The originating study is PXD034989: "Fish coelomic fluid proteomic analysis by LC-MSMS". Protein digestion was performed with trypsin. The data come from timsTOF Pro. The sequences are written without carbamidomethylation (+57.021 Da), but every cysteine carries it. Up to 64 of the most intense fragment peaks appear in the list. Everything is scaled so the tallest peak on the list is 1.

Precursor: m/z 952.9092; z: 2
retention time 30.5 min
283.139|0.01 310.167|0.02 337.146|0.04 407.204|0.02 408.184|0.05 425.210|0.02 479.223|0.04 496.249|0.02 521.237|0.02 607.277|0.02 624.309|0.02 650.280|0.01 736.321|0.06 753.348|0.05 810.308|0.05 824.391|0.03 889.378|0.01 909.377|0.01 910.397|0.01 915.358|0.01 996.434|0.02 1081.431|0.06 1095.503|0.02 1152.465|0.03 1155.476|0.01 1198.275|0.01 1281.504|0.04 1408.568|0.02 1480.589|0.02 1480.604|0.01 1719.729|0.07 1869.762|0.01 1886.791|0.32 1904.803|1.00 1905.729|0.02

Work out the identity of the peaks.
1904.80 is parent | 1719.73 is y16 | 736.32 is b8-NH3 | 1081.43 is y9 | 753.35 is b8 | 408.18 is b5-NH3 | 810.31 is y6 | 337.15 is b4-NH3 | 1281.50 is y11 | 479.22 is b6-NH3 | 1152.47 is y10 | 824.39 is b9 | 1095.50 is b12 | 521.24 is y4 | 996.43 is b11 | 607.28 is b7-NH3 | 624.31 is b7 | 407.20 is b5-H2O | 496.25 is b6 | 425.21 is b5 | 1480.60 is y13 | 283.14 is b3 | 650.28 is y5 | 909.38 is y7

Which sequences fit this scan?
QGPAAAQEAGDVCEDCVK
Confidence: almost certain, 99%